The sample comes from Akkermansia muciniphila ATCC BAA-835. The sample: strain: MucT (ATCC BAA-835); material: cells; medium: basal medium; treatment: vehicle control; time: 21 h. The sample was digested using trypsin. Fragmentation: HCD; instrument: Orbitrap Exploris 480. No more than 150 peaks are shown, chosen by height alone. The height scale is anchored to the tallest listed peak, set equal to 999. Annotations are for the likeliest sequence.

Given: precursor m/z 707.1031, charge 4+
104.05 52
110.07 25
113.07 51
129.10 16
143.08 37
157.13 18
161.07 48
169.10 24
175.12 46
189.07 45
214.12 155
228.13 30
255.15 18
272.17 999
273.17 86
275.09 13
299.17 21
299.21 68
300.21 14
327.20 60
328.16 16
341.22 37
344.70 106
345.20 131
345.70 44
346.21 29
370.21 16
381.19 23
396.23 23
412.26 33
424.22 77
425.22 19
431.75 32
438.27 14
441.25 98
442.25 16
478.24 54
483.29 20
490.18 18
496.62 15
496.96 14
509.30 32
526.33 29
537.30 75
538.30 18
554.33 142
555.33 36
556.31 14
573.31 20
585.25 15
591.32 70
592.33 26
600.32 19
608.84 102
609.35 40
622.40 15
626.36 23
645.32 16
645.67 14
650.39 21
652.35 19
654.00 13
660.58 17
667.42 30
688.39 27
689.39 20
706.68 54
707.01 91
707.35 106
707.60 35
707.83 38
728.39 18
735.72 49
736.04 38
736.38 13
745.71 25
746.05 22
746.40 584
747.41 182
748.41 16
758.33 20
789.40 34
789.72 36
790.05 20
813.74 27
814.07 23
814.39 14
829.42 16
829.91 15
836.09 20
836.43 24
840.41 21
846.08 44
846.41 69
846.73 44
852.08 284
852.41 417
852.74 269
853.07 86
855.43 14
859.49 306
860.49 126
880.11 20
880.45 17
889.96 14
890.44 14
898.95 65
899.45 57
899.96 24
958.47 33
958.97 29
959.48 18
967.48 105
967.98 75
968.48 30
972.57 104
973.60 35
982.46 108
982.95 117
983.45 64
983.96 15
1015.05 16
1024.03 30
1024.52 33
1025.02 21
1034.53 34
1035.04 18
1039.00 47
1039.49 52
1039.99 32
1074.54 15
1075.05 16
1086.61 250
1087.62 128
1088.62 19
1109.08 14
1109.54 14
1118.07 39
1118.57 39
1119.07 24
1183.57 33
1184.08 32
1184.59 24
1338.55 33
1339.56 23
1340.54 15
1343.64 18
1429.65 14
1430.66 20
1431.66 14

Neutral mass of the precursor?
2824.383 Da, which is the difference m/z − 1.00728 multiplied by 4.

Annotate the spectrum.
- immonium M, 104.05
- immonium H, 110.07
- a2, 161.07
- y1, 175.12
- b2, 189.07
- y2-NH3, 255.15
- y2, 272.17
- y2 iso1, 273.17
- int(HKD), 381.19
- y7++, 431.75
- int(PHKD), 478.24
- b5-H2O, 490.18
- y12+++, 496.62
- y12+++ iso1, 496.96
- y5, 652.35
- y18+++, 735.72
- b7, 758.33
- b21+++, 813.74
- y21+++, 836.09
- y21+++ iso1, 836.43
- b22+++, 852.08
- b22+++ iso1, 852.41
- b22+++ iso2, 852.74
- b22+++ iso3, 853.07
- b17++, 982.46
- b17++ iso1, 982.95
- b17++ iso2, 983.45
- y17++, 1034.53
- b18++, 1039.00
- b18++ iso1, 1039.49
- b18++ iso2, 1039.99
- b12, 1338.55
- b12 iso1, 1339.56

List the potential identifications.
GMMSTIHSYTNDQRILDLPHKDPR 99%
Likely interfering peptide: AAAINIIPTTTGAAK, charge 2, m/z 706.91; its peaks: b2 143.08, b3 214.12, b4 327.20, b5 441.25, b6 554.33, b7 667.42, y8 746.40, y9 859.49, y10 972.57, y11 1086.61